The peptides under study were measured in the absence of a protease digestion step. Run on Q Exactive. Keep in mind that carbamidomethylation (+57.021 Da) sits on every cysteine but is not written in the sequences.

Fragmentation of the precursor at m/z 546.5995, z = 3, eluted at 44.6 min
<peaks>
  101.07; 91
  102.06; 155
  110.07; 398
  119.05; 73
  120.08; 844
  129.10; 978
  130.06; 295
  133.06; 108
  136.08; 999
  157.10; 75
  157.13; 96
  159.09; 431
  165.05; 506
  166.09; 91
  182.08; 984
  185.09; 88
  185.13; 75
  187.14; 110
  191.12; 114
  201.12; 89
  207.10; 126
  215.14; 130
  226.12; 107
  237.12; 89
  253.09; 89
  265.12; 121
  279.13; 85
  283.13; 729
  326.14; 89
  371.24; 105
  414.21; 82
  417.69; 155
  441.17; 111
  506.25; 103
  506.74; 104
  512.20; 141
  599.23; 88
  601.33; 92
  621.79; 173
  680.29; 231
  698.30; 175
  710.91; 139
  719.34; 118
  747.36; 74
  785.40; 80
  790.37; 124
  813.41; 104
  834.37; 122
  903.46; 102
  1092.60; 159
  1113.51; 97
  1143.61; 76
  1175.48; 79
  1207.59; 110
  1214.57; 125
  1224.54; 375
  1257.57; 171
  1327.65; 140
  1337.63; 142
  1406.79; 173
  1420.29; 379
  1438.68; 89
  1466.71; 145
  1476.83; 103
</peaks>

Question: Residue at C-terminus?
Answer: Tyrosine, i.e. Y.

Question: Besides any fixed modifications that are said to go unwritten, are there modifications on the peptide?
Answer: No, there is none to report.

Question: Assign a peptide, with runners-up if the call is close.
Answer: TSHDASVKEWTITY - 99%

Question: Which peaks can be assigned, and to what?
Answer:
* 182.08 = y1+
* 283.13 = y2+
* 326.14 = b3+
* 441.17 = b4+
* 512.20 = b5+
* 698.30 = b7+
* 621.79 = b11++
* 265.12 = y2-H2O+
* 680.29 = b7-H2O+
* 1337.63 = b12-H2O+
* 1438.68 = b13-H2O+
* 187.14 = internal TI-CO
* 215.14 = internal TI
* 253.09 = internal HD
* 102.06 = Imm-E
* 110.07 = Imm-H
* 136.08 = Imm-Y
* 159.09 = Imm-W

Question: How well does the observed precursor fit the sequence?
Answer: +2.1 ppm, based on a calculated m/z of 546.5984.

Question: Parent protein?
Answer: WD repeat-containing protein 1 (Wdr1, O88342), residues 593 to 606.

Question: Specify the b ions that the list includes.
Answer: b3, b4, b5, b7 and b11.

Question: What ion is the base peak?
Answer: The peak at m/z 136.08 is Imm-Y: the immonium ion of tyrosine.